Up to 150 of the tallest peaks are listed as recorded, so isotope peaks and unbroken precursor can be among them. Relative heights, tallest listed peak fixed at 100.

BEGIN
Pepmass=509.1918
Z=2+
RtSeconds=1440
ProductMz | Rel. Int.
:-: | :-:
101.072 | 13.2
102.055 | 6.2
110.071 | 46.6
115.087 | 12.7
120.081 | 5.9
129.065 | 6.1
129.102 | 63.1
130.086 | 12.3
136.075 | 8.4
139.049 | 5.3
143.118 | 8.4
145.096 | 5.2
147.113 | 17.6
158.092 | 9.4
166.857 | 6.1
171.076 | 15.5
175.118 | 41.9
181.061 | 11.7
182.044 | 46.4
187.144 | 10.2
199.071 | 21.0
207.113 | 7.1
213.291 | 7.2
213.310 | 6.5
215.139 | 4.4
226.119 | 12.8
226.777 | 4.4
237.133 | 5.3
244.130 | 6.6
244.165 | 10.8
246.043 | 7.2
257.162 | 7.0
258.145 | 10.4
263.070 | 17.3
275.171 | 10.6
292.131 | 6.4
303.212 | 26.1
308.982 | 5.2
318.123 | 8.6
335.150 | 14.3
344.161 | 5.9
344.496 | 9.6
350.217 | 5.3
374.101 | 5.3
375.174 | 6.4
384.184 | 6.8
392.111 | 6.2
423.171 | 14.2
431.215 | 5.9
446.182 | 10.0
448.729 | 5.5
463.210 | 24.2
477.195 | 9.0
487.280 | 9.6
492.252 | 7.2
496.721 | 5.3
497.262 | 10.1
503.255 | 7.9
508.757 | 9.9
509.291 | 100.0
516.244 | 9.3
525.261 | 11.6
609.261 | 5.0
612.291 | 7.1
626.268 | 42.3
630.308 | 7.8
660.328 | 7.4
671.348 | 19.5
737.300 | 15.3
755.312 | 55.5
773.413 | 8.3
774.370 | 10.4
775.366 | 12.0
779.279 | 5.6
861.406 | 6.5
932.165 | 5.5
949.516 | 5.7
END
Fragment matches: 101.072: imm. Q; 102.055: imm. E; 136.075: imm. Y; 158.092: y_1-NH3; 175.118: y_1; 199.071: b_2-CH4SO; 263.070: b_2; 318.123: y_2-NH3; 335.150: y_2; 374.101: b_3-H2O; 392.111: b_3; 446.182: y_3-NH3; 463.210: y_3; 477.195: precursor-CH4SO^2+; 626.268: y_4; 737.300: y_5-H2O; 755.312: y_5
Interpretation: DM[+15.9949]EYQC[+57.0215]R (99%)
Calculated mass: 1016.3692 Da
Precursor error: -0.1 ppm
Bond coverage: 5 of 6

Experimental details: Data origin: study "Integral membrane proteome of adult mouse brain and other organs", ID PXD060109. Organism of origin: Mus musculus. The sample: genotype: wild type; material: spleen; extract: integral membrane fraction (carbonate-extracted); time: adult. Protease for the digest: trypsin.